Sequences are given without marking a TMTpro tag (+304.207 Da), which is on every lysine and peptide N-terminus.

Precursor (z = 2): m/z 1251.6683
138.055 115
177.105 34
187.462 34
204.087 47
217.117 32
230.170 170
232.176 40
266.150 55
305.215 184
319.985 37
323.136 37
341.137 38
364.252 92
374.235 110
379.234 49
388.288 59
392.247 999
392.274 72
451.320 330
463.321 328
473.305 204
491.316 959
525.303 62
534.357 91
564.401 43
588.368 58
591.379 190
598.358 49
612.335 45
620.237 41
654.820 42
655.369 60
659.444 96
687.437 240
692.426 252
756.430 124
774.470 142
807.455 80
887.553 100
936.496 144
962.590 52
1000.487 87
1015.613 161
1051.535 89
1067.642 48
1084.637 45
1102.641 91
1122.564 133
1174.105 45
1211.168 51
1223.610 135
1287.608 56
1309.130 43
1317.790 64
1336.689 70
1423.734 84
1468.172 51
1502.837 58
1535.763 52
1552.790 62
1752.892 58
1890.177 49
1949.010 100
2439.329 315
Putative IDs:
- SVPVSLQSLTADEDTGM(ox)K	99%
Calculated mass: 2501.3180 Da; Precursor mass error: +1.6 ppm; Source protein: Solute carrier family 22 member 2 (Slc22a2, O70577); Residues: 313-330; Precursor neutral mass: 2501.322 Da; Order taken from the database: T10-D12, E13-D14, T15-G16
Explained peaks: y1 (451.320); y2 (598.358); y4 (756.430); y6 (1000.487); y9 (1287.608); b1 (392.247); b2 (491.316); b3 (588.368); b4 (687.437); b5 (774.470); b6 (887.553); b7 (1015.613); b8 (1102.641); b12 (1502.837); y2-CH4SO (534.357); y3-CH4SO (591.379); y4-CH4SO (692.426); y5-CH4SO (807.455); y6-CH4SO (936.496); y8-CH4SO (1122.564); y9-CH4SO (1223.610); y10-CH4SO (1336.689); y11-CH4SO (1423.734); b2-H2O (473.305); b8-H2O (1084.637); a1 (364.252); a2 (463.321); a4 (659.444); internal PVSLQ (525.303); internal PVSLQS (612.335); cleaved tag (305.215)

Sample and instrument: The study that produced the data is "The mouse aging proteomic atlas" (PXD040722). The sample was obtained from Mus musculus. Sample details: strain: C57BL/6J; genotype: wild type; mixed in run: ages 6, 15, 24 and 30 months. Digestion: trypsin. Instrument used: Orbitrap Fusion Lumos.